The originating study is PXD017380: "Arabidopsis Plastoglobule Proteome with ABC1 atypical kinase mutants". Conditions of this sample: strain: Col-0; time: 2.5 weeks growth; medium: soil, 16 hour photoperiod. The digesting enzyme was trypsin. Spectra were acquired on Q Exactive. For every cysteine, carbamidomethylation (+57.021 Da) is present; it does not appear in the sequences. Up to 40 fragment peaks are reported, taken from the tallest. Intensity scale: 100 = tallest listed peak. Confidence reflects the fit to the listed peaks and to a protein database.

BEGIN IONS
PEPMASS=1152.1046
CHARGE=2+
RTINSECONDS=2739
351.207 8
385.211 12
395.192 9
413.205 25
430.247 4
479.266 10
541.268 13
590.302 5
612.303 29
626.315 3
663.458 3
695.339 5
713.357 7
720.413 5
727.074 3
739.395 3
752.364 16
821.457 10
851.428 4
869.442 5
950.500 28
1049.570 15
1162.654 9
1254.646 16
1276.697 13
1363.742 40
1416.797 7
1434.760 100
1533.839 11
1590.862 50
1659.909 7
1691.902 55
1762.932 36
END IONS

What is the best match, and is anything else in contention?
* (pyro)-QTTVQATGVASNLVETIQGAGFK: very high, 99%

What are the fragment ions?
351.21 (y3); 479.27 (y5); 720.41 (y7); 821.46 (y8); 950.50 (y9); 1049.57 (y10); 1162.65 (y11); 1276.70 (y12); 1363.74 (y13); 1434.76 (y14); 1533.84 (y15); 1590.86 (y16); 1691.90 (y17); 1762.93 (y18); 413.21 (b4); 541.27 (b5); 612.30 (b6); 713.36 (b7); 869.44 (b9); 1254.65 (b13); 590.30 (y6-NH3); 395.19 (b4-H2O); 695.34 (b7-H2O); 752.36 (b8-H2O); 851.43 (b9-H2O); 385.21 (a4)